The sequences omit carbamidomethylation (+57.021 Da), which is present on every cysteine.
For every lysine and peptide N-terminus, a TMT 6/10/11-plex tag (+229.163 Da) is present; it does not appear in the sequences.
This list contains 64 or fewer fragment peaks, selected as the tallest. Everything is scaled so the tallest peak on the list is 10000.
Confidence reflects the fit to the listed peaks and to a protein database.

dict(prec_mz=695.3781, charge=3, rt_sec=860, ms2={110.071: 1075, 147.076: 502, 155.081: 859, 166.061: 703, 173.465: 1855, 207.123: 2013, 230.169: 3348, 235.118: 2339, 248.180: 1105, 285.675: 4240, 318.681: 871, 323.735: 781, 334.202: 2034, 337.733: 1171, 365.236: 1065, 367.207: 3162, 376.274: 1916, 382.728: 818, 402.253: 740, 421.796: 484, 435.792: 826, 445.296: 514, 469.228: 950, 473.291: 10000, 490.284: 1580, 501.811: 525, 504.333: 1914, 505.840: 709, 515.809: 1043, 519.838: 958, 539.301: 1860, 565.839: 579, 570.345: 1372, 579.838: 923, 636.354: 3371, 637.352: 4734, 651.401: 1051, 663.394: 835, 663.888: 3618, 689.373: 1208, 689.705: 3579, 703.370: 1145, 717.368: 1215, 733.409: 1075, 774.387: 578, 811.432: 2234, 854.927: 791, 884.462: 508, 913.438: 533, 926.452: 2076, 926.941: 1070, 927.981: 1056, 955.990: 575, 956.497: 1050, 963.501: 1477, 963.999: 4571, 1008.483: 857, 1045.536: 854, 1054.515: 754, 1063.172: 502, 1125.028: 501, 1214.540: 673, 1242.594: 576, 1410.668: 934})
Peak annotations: {"376.274": "y1 +K", "504.333": "y2 +Q", "651.401": "y3 +F", "811.432": "y4 +C", "926.452": "y5 +D", "1054.515": "y6 +Q", "1214.540": "y7 +C", "1410.668": "y9 +PV", "884.462": "y10++ +K", "337.733": "b2++ +SK", "435.792": "b4++ +PV", "515.809": "b5++ +C", "579.838": "b6++ +Q", "637.352": "b7++ +D", "717.368": "b8++ +C", "854.927": "b10++ +FQ", "689.373": "prec-H2O+++", "689.705": "prec-NH3+++", "230.169": "whole tag"}
Interpretation: SKPVCQDCFQK
Reliability: secure, 99%
Precursor error: -1.8 ppm
Explained intensity: 31%
Bonds covered: 9 of 10
Protein match: Cytoplasmic tRNA 2-thiolation protein 2 (NCS2, G0SFJ9)
Residues: 32-42
Observed mass: 2083.112 Da
Stretches of unproven order: P3-V4

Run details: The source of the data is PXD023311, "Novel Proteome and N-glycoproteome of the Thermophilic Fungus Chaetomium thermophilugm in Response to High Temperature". Sample: Thermochaetoides thermophila. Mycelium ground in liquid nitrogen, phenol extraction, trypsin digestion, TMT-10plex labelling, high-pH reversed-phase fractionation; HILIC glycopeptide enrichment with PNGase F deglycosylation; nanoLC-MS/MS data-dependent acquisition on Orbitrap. Sample details: strain: CGMCC 3.17990; material: mycelium; medium: CCM medium; time: 3 days growth; temperature: 30, 50 and 55 °C mixed in one TMT set; fraction: 13. Digestion protease: trypsin. For these measurements the instrument was Q Exactive Plus and fragmentation was done by HCD.